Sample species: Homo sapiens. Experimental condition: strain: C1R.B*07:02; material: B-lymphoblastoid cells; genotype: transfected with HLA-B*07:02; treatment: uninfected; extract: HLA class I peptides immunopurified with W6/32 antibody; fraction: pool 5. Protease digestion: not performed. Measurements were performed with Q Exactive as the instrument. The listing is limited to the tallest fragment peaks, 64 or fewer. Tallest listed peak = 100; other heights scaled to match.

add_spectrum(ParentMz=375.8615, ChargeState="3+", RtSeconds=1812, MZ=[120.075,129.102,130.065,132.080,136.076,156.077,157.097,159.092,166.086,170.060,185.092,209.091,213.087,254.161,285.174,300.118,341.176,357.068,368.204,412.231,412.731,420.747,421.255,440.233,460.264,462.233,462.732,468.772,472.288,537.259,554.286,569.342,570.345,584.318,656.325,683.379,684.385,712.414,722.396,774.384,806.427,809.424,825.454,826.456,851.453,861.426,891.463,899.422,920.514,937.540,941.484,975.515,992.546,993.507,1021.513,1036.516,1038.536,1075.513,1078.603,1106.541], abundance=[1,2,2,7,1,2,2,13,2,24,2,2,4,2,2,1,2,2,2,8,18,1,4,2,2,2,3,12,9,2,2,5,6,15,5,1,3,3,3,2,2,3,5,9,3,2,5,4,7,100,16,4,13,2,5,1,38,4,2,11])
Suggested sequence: SPDNKYRVF (0.99)
Mods: none
Backbone bonds with an ion: 8 of 8
From protein: Mitogen-activated protein kinase kinase kinase 1 (MAP3K1, Q13233)
Location: 333-341
Species: Homo sapiens
Explained peaks:
136.08 Imm-Y
157.10 a(2)
166.09 y(1)
185.09 b(2)
300.12 b(3)
421.26 y(3)
462.73 y(7)-NH3^2+
584.32 y(4)
712.41 y(5)
774.38 internal-PDNKYR
809.42 y(6)-NH3
826.46 y(6)
861.43 b(7)
941.48 y(7)
1021.51 y(8)-NH3
1038.54 y(8)